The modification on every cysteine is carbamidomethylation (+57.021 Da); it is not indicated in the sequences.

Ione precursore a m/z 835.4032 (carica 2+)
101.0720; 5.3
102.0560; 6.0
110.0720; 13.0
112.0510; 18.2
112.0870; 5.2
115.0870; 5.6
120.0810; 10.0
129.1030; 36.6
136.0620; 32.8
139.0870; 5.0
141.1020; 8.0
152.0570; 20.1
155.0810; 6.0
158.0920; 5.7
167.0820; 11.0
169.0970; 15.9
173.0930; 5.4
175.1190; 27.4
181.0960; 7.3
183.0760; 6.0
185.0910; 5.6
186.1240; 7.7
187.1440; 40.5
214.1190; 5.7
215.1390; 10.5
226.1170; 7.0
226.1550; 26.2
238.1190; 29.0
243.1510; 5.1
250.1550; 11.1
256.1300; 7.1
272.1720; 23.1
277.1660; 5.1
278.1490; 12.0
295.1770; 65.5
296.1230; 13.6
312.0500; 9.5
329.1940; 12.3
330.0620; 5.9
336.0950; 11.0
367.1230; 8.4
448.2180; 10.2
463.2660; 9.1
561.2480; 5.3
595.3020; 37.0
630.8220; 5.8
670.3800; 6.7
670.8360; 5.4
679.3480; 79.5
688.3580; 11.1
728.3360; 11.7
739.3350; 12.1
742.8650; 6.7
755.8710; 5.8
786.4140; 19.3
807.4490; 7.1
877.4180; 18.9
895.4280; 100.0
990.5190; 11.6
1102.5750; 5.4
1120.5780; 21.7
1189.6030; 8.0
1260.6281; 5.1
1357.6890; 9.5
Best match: TLPAS(+79.97)PKPGASFSSSR - good, 90%
Calculated monoisotopic mass: 1668.7873 Da | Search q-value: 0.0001 | Observed mass: 1668.792 Da | Order not fixed by the main ion series: T1-L2, P3-S5, P6-K7, P8-S15
Explained peaks: 175.1190: y1+; 895.4280: y9+; 448.2180: y9++; 1120.5780: y11+; 728.3360: y14++; 215.1390: b2+; 158.0920: y1-NH3+; 877.4180: y9-H2O+; 1102.5750: y11-H2O+; 1189.6030: y12-H3PO4+; 595.3020: y12-H3PO4++; 1260.6281: y13-H3PO4+; 630.8220: y13-H3PO4++; 1357.6890: y14-H3PO4+; 679.3480: y14-H3PO4++; 739.3350: b15-H2O++; 187.1440: a2+; 786.4140: precursor-H3PO4++; 141.1020: internal PA-CO; 155.0810: internal PG; 169.0970: internal PA; 226.1170: internal PGA; 226.1550: internal PK; 336.0950: internal PAS(+79.97); 561.2480: internal PAS(+79.97)PK; 112.0870: immonium R-NH3; 120.0810: immonium F

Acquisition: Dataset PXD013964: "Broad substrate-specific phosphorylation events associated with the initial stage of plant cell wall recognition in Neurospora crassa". The sample under study is from Neurospora crassa. Sample conditions: strain: FGSC 2489; genotype: wild type; medium: Vogel's salts, pre-grown on 2% sucrose; treatment: D-glucose; dose: 2 mM; time: 2 minute; extract: IMAC phosphopeptide enrichment. The protease used was trypsin. Note that the instrument was Q Exactive.